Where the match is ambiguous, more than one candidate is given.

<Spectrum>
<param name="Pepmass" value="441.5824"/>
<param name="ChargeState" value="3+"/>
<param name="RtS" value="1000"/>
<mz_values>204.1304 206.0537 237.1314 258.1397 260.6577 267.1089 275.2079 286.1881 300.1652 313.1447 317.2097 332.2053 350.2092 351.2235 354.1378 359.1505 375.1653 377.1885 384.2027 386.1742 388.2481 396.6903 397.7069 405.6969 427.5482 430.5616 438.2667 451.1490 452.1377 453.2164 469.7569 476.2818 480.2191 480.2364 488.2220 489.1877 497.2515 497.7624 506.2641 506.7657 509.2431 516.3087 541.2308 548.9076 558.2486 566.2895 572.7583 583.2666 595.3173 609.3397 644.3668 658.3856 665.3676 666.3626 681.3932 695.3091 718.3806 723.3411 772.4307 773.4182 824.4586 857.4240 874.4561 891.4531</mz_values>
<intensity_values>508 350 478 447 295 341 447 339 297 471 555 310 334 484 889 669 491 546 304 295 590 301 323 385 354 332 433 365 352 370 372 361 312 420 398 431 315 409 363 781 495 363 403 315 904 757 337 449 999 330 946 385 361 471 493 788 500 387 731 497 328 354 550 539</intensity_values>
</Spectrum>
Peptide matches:
1. VLVHTDAAQALGK, probability 0.99
Calculated monoisotopic mass: 1321.7354 Da | Share of listed intensity explained: 16% | Protein's organism: Mus musculus | Residues the ladder does not order: V1-V3, A10-L11, G12-K13
Assignments: {"204.13": "y(2)", "388.25": "y(4)", "497.25": "y(10)-H2O(2+)", "506.26": "y(10)(2+)", "516.31": "y(5)", "658.39": "y(7)", "665.37": "b(6)", "718.38": "b(7)-H2O", "773.42": "y(8)", "857.42": "y(9)-NH3", "874.46": "y(9)"}

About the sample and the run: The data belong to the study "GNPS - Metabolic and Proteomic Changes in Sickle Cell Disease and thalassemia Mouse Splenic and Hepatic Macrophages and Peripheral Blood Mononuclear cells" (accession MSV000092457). The origin of the sample is Mus musculus. Sample details: material: spleen macrophages; health: beta-thalassemia; genotype: Hbbth3/+ (heterozygous beta1/beta2 globin deletion). Protein digestion was performed with trypsin. Source instrument: timsTOF Pro 2.